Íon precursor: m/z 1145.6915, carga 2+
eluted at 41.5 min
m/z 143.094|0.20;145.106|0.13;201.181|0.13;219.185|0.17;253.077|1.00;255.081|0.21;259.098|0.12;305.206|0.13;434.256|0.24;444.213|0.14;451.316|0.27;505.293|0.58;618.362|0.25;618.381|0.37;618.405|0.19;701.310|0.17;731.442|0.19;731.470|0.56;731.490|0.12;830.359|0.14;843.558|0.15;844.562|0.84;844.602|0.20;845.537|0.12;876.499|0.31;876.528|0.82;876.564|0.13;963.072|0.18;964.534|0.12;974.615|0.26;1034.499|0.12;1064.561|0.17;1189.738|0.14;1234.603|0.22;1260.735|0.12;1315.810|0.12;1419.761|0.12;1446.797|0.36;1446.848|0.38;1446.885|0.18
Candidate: (itraq8)-EAIILPSTWVPVGGDK(itraq8)
Confidence: 90%
Formula: C92[13C]14H172N24[15N]2O29; Calculated monoisotopic mass: 2289.3194 Da; Precursor mass error: +21.4 ppm; Explained intensity: 26%; Backbone bonds with an ion: 7 of 15; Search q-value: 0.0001; Source protein: Cupin type-1 domain-containing protein (Ahy_B03g068481, A0A445AA44); Location: 470-485; Precursor neutral mass: 2289.368 Da; Residues the ladder does not order: P6-V10, P11-D15
Fragment assignments: b1 (434.26), y1 (451.32), b2 (505.29), b3 (618.38), b4 (731.47), y6 (876.50), y11 (1446.80)

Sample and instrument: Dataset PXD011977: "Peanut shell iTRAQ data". Species sampled: Arachis hypogaea. Cleavage enzyme: trypsin. Data were collected on TripleTOF 5600.